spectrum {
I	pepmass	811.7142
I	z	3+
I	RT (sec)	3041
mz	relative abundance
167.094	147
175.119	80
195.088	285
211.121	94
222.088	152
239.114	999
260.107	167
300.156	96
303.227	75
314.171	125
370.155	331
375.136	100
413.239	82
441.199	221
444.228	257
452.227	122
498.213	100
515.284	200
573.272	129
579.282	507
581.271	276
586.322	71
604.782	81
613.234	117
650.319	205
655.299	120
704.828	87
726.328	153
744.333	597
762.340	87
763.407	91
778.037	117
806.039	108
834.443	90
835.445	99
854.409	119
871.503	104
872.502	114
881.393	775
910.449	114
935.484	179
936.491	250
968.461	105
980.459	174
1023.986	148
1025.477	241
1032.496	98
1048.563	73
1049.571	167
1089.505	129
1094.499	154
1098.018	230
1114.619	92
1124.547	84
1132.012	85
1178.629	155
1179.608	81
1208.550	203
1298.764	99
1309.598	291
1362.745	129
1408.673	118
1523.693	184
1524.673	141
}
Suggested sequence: THMQDLK[Propionyl]DVTNNVHYENYR, probability 0.90
Modified residues: propionylation on K7; Formula: C104H157N31O35S; Precursor error: +1.2 ppm; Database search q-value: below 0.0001; From protein: Septin-7 (SEPTIN7, Q16181); Position in protein: 292-310; Protein's organism: Homo sapiens; Neutral mass: 2432.121 Da; Stretches of unproven order: N17-Y18
Fragment ions: 175.119 (y1); 211.121 (a2); 239.114 (b2); 260.107 (internal MQ); 300.156 (internal K[Propionyl]D); 370.155 (b3); 375.136 (internal MQD); 413.239 (internal DLK[Propionyl]); 441.199 (y6^2); 452.227 (y3); 498.213 (b4); 581.271 (y4); 604.782 (y9^2); 613.234 (b5); 655.299 (y10^2); 704.828 (y11^2); 726.328 (b6); 744.333 (y5); 762.340 (y12^2); 778.037 (y18^3); 806.039 (precursor-NH3^3); 854.409 (y13^2); 881.393 (y6); 910.449 (b7); 968.461 (y15^2); 980.459 (y7); 1023.986 (y16-NH3^2); 1025.477 (b8); 1032.496 (y16^2); 1089.505 (y17-NH3^2); 1094.499 (y8); 1098.018 (y17^2); 1124.547 (b9); 1208.550 (y9); 1309.598 (y10); 1408.673 (y11); 1523.693 (y12)

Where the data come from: organism=Homo sapiens. Conditions of this sample: strain: U2OS; material: cells (histone gel bands from total extract). The protease used was trypsin. Precursors were fragmented using HCD; instrument: Q Exactive HF.